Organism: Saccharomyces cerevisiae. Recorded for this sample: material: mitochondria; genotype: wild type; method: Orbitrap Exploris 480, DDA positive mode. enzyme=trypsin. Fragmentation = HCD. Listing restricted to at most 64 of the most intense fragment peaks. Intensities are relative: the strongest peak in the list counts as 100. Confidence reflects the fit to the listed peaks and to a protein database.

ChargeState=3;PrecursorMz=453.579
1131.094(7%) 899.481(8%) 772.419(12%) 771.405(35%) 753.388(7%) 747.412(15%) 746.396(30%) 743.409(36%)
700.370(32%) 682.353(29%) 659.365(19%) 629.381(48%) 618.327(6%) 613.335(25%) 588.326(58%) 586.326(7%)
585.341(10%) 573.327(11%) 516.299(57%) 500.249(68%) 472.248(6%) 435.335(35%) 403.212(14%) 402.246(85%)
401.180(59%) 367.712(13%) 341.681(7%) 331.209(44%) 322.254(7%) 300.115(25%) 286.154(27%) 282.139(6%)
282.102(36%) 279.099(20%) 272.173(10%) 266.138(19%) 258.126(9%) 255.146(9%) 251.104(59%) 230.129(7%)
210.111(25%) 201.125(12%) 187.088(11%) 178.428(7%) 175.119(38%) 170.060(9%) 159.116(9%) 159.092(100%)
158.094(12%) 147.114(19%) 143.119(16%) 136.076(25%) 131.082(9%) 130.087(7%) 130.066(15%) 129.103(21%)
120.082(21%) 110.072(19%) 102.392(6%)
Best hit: REDVLSAWAGVR
How sure: high, 99%
Calculated monoisotopic mass: 1357.7102 Da; Intensity explained: 53%; Cleavages seen: 9 of 11; Source protein: Glycerol-3-phosphate dehydrogenase, mitochondrial (GUT2, P32191); Residues: 408-419; Residues the ladder does not order: R1-E2, G10-V11
Fragment matches:
1131.094(7%)(n/a) 899.481(8%)(n/a) 772.419(12%)(n/a) 771.405(35%)(b7) 753.388(7%)(b7-H2O) 747.412(15%)(n/a) 746.396(30%)(y7) 743.409(36%)(a7)
700.370(32%)(b6) 682.353(29%)(b6-H2O) 659.365(19%)(y6) 629.381(48%)(n/a) 618.327(6%)(n/a) 613.335(25%)(b5) 588.326(58%)(y5) 586.326(7%)(n/a)
585.341(10%)(a5) 573.327(11%)(n/a) 516.299(57%)(n/a) 500.249(68%)(b4) 472.248(6%)(n/a) 435.335(35%)(n/a) 403.212(14%)(n/a) 402.246(85%)(y4)
401.180(59%)(b3) 367.712(13%)(n/a) 341.681(7%)(b6-H2O^2) 331.209(44%)(y3) 322.254(7%)(n/a) 300.115(25%)(n/a) 286.154(27%)(b2) 282.139(6%)(n/a)
282.102(36%)(n/a) 279.099(20%)(n/a) 272.173(10%)(n/a) 266.138(19%)(n/a) 258.126(9%)(AW internal) 255.146(9%)(n/a) 251.104(59%)(n/a) 230.129(7%)(AW-CO internal)
210.111(25%)(n/a) 201.125(12%)(LS internal) 187.088(11%)(n/a) 178.428(7%)(n/a) 175.119(38%)(y1) 170.060(9%)(n/a) 159.116(9%)(n/a) 159.092(100%)(immonium W)
158.094(12%)(y1-NH3) 147.114(19%)(n/a) 143.119(16%)(n/a) 136.076(25%)(n/a) 131.082(9%)(n/a) 130.087(7%)(n/a) 130.066(15%)(n/a) 129.103(21%)(n/a)
120.082(21%)(n/a) 110.072(19%)(n/a) 102.392(6%)(n/a)